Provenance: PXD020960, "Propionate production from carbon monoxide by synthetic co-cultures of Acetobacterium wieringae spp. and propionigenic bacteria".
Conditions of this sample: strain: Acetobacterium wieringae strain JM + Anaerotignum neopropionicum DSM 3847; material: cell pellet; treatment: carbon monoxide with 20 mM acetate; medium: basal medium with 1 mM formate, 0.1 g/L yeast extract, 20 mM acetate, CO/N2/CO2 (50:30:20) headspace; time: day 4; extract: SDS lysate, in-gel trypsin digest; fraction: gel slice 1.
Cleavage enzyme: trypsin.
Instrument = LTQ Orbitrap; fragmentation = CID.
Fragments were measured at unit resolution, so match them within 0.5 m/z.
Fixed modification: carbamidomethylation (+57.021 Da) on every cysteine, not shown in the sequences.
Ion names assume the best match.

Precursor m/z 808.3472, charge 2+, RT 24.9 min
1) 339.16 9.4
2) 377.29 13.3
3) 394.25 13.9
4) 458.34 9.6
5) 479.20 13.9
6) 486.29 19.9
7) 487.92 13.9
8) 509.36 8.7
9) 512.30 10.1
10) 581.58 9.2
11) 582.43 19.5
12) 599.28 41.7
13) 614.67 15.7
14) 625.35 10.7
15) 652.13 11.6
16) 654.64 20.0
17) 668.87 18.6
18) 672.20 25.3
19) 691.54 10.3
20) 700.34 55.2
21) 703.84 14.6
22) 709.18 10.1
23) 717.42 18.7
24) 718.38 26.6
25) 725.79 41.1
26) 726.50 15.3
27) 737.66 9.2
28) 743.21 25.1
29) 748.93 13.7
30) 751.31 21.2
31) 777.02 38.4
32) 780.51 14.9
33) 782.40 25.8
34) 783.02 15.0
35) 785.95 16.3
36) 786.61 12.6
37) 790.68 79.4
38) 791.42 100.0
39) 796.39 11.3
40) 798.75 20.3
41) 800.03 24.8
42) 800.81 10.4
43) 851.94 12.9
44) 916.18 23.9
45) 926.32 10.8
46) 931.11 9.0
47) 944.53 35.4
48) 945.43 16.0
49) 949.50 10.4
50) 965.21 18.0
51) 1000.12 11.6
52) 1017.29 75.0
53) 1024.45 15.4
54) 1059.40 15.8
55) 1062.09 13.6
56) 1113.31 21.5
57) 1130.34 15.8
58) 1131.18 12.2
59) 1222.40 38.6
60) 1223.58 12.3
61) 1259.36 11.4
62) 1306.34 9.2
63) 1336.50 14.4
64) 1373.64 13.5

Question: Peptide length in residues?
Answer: Peptide length = 13 residues.

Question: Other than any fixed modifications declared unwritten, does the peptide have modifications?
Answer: No reportable modification.

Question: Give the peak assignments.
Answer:
ion	m/z
b3-H2O+	339.16
y3+	394.25
b4+	486.29
b5+	599.28
y5+	672.20
b6+	700.34
b12++	725.79
y12++	751.31
y7+	916.18
b8-H2O+	926.32
b8+	944.53
b8+ iso1	945.43
y8+	1017.29
b9+	1059.40
y9+	1130.34
y9+ iso1	1131.18
b10+	1222.40
b10+ iso1	1223.58
y10+	1259.36
b11+	1336.50
y11+	1373.64

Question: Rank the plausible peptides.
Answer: NKNELTDEDYNNF 99%

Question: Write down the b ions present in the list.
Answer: b4, b5, b6, b8, b9, b10, b11 and b12.

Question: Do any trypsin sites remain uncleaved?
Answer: 1, namely after K2.

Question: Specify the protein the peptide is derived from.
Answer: Chaperone protein HtpG (htpG, A0A1F2PP15, Acetobacterium wieringae), residues 246 to 258.